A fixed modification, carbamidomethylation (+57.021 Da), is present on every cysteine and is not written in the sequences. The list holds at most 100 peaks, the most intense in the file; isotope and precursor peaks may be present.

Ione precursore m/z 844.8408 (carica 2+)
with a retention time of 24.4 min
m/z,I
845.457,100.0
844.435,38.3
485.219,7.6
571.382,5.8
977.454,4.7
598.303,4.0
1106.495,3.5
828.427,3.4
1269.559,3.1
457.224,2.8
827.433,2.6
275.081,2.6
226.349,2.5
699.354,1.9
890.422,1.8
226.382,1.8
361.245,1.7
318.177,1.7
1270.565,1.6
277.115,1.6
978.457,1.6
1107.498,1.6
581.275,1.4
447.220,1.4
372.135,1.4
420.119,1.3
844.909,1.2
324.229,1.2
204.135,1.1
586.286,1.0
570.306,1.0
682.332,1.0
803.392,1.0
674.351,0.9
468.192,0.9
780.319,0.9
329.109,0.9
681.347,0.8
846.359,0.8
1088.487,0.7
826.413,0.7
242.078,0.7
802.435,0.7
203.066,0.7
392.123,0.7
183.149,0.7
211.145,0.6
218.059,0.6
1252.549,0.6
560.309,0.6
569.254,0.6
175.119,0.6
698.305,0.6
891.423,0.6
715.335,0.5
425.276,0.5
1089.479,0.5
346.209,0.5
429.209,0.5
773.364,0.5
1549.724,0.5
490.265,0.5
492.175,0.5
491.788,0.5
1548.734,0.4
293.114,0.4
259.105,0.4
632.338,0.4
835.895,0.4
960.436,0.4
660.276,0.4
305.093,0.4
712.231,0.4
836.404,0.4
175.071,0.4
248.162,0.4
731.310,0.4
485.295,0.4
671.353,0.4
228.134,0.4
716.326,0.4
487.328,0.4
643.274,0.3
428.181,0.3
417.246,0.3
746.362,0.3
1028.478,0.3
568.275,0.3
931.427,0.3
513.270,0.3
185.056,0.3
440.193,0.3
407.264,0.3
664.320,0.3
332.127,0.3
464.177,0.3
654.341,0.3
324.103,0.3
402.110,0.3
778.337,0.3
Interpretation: DSGCYESSENLENGK
Conf.: confident
Modified residues: only the fixed ones
Monoisotopic mass: 1687.6632 Da
Error: +2.3 ppm
Share of listed intensity explained: 13%
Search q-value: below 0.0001
Protein: SAM and SH3 domain-containing protein 1 (SASH1, O94885)
Taxon: Homo sapiens
Residues whose order the peaks leave open: D1-S2, G3-C4, G14-K15
Explained peaks:
mz,ion
204.135,y2
318.177,y3
447.220,y4
560.309,y5
674.351,y6
803.392,y7
890.422,y8
977.454,y9
1106.495,y10
1269.559,y11
203.066,b2
420.119,b4
712.231,b6
429.209,y4-H2O
960.436,y9-NH3
1088.487,y10-H2O
185.056,b2-H2O
242.078,b3-H2O
402.110,b4-H2O
175.071,a2
392.123,a4
305.093,internal SGC
891.423,y8 isotope
978.457,y9 isotope
1107.498,y10 isotope
1270.565,y11 isotope

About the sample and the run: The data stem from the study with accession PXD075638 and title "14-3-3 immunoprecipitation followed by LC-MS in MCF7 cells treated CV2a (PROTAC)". Sample source (organism): Homo sapiens. For digestion, trypsin was used. Mass spectrometer: Orbitrap Exploris 480. Fragmentation method: HCD.